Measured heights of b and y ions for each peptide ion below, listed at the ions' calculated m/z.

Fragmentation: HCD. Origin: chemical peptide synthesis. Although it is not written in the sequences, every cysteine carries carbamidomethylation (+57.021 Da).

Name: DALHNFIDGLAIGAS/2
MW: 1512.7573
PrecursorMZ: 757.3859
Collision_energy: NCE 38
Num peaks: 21
106.050 121 y(1)
177.087 150 y(2)
187.071 24 b(2)
234.108 92 y(3)
300.155 15 b(3)
347.193 97 y(4)
406.208 37 b(7)^2
418.230 17 y(5)
437.214 310 b(4)
463.722 58 b(8)^2
492.233 146 b(9)^2
548.775 29 b(10)^2
551.257 401 b(5)
584.293 20 b(11)^2
698.326 558 b(6)
811.410 283 b(7)
926.437 214 b(8)
983.458 999 b(9)
1096.542 394 b(10)
1167.579 402 b(11)
1280.663 11 b(12)

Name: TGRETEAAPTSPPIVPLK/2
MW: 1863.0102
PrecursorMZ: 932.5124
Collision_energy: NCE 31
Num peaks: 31
147.113 207 y(1)
159.076 8 b(2)
260.197 118 y(2)
315.178 21 b(3)
357.250 999 y(3)
444.220 8 b(4)
456.318 134 y(4)
457.222 16 b(9)^2
545.268 15 b(5)
551.262 31 b(11)^2
599.789 41 b(12)^2
648.315 105 b(13)^2
666.455 26 y(6)
674.310 66 b(6)
704.857 47 b(14)^2
745.348 50 b(7)
754.391 41 b(15)^2
763.508 112 y(7)
802.918 16 b(16)^2
816.385 274 b(8)
850.540 15 y(8)
913.437 6 b(9)
1014.485 58 b(10)
1048.640 56 y(10)
1101.517 297 b(11)
1119.677 13 y(11)
1190.714 15 y(12)
1198.570 9 b(12)
1408.707 105 b(14)
1507.775 409 b(15)
1717.912 7 b(17)

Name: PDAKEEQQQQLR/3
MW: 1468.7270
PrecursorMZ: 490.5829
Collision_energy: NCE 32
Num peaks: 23
175.119 451 y(1)
213.087 297 b(2)
284.124 167 b(3)
288.203 314 y(2)
335.656 64 b(6)^2
399.685 186 b(7)^2
412.219 76 b(4)
416.262 683 y(3)
463.714 133 b(8)^2
527.744 49 b(9)^2
529.765 23 y(8)^2
541.262 109 b(5)
544.320 999 y(4)
593.812 395 y(9)^2
629.331 583 y(10)^2
670.304 207 b(6)
672.379 706 y(5)
686.844 949 y(11)^2
798.363 118 b(7)
800.437 230 y(6)
926.421 57 b(8)
929.480 316 y(7)
1058.522 357 y(8)

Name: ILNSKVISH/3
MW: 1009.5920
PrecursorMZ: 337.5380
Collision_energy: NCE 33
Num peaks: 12
156.077 999 y(1)
228.134 89 y(4)^2
243.109 494 y(2)
292.182 21 y(5)^2
335.698 56 y(6)^2
356.193 210 y(3)
392.719 90 y(7)^2
449.261 19 y(8)^2
455.261 175 y(4)
583.356 54 y(5)
670.388 105 y(6)
784.431 35 y(7)

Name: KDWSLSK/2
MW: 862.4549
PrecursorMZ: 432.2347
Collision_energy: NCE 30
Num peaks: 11
147.113 569 y(1)
234.145 456 y(2)
244.129 101 b(2)
347.229 182 y(3)
430.208 39 b(3)
434.261 243 y(4)
517.241 64 b(4)
620.340 490 y(5)
630.325 105 b(5)
717.357 127 b(6)
735.367 999 y(6)

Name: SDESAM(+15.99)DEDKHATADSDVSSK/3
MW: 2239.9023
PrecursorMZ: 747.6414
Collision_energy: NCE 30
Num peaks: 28
147.113 167 y(1)
203.066 999 b(2)
234.145 251 y(2)
321.177 340 y(3)
332.109 459 b(3)
419.141 192 b(4)
420.245 423 y(4)
490.178 163 b(5)
559.260 204 y(11)^2
622.304 228 y(6)
623.307 291 y(12)^2
631.236 218 b(11)^2
666.754 356 b(12)^2
680.821 77 y(13)^2
717.278 115 b(13)^2
737.331 188 y(7)
745.342 156 y(14)^2
802.855 352 y(15)^2
808.368 332 y(8)
810.310 74 b(15)^2
876.373 697 y(16)^2
909.416 549 y(9)
911.339 384 b(17)^2
911.892 791 y(17)^2
955.408 895 y(18)^2
980.453 401 y(10)
1019.929 250 y(19)^2
1117.512 175 y(11)

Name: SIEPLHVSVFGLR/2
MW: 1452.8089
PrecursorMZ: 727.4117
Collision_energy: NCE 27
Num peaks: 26
175.119 32 y(1)
201.123 184 b(2)
330.166 66 b(3)
345.224 20 y(3)
427.219 25 b(4)
457.764 217 y(8)^2
492.293 36 y(4)
514.306 28 y(9)^2
540.303 15 b(5)
562.832 999 y(10)^2
591.361 31 y(5)
627.354 208 y(11)^2
677.362 72 b(6)
678.393 249 y(6)
683.896 20 y(12)^2
776.430 68 b(7)
777.462 234 y(7)
863.462 14 b(8)
914.521 183 y(8)
962.531 5 b(9)
1027.605 38 y(9)
1109.599 14 b(10)
1124.657 286 y(10)
1166.620 5 b(11)
1253.700 62 y(11)
1279.704 8 b(12)

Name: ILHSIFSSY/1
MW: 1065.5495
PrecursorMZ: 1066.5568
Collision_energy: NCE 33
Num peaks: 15
182.081 14 y(1)
227.175 10 b(2)
269.113 31 y(2)
356.145 27 y(3)
364.234 999 b(3)
451.266 920 b(4)
503.214 28 y(4)
564.350 317 b(5)
616.298 11 y(5)
703.330 11 y(6)
711.419 265 b(6)
798.451 87 b(7)
840.389 275 y(7)
885.483 40 b(8)
953.473 35 y(8)

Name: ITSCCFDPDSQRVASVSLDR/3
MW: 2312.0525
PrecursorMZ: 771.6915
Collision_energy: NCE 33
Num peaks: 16
175.119 127 y(1)
215.139 74 b(2)
490.262 12 y(4)
501.788 13 y(9)^2
565.817 11 y(10)^2
609.333 218 y(11)^2
666.847 20 y(12)^2
676.362 24 y(6)
715.373 999 y(13)^2
747.400 16 y(7)
772.887 140 y(14)^2
846.421 155 y(15)^2
926.436 209 y(16)^2
1006.452 67 y(17)^2
1049.968 153 y(18)^2
1100.491 68 y(19)^2

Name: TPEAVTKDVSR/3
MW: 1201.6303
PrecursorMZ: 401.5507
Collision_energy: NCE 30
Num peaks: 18
175.119 103 y(1)
199.108 174 b(2)
262.151 83 y(2)
302.674 74 y(5)^2
353.198 121 y(6)^2
361.219 184 y(3)
399.187 67 b(4)
402.732 76 y(7)^2
438.251 280 y(8)^2
476.246 491 y(4)
498.256 65 b(5)
502.772 575 y(9)^2
551.299 999 y(10)^2
604.341 132 y(5)
705.389 229 y(6)
804.457 45 y(7)
875.495 63 y(8)
1004.537 31 y(9)